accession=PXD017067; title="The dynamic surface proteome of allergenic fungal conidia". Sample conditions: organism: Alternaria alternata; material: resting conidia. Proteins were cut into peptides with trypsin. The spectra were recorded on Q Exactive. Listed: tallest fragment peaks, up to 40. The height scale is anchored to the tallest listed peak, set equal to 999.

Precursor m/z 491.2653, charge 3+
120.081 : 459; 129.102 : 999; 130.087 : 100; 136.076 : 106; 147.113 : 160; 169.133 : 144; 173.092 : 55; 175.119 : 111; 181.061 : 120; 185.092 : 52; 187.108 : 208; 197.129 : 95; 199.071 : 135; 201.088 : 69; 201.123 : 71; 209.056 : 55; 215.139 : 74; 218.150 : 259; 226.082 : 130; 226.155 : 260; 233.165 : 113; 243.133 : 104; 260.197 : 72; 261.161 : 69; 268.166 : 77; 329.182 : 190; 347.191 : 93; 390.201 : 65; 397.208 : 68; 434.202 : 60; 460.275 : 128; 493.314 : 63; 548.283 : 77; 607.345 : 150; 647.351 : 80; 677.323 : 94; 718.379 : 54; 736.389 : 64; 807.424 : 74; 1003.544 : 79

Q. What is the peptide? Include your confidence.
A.
1. ENPKPVAEFLEAK (0.99)

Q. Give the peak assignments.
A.
y1+ 147.113
y2+ 218.150
y3+ 347.191
y4+ 460.275
y5+ 607.345
y7+ 807.424
y9+ 1003.544
y1-H2O+ 129.102
y1-NH3+ 130.087
y2-NH3+ 201.123
y3-H2O+ 329.182
b2-H2O+ 226.082
b5-H2O+ 548.283
b6-H2O+ 647.351
p++ 736.389
internal PVA 268.166
internal EFL 390.201
internal PVAE 397.208
internal PKPVA 493.314
imm. F 120.081

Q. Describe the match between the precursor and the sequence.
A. Since the calculated m/z is 491.2646, the error works out to +1.5 ppm.

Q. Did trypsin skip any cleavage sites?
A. No.